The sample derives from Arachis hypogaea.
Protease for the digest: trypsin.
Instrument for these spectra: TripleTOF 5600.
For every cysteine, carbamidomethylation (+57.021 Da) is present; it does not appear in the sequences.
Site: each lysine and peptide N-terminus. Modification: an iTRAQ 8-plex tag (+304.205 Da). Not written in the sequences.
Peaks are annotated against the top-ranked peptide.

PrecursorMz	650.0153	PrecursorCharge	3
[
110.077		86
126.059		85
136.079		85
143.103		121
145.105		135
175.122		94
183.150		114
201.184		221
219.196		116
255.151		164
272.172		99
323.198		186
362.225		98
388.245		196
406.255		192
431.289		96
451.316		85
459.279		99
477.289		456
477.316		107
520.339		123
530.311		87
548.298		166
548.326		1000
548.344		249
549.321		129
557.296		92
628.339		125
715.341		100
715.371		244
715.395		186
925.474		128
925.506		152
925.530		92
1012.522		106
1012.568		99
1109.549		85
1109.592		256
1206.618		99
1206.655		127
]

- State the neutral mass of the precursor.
  1947.024 Da, where the mass equals 3 times (m/z − 1.00728).

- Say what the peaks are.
  b(3) at 548.326; b(2) at 477.289; y(11) at 1109.592; y(7) at 715.371; b(1) at 406.255; y(9) at 925.506; y(12) at 1206.655; y(6) at 628.339; a(3) at 520.339; b(2)-H2O at 459.279; y(2) at 272.172; y(5) at 557.296

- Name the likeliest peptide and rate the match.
  TAAPPPPSPLSAPSTPR, 99%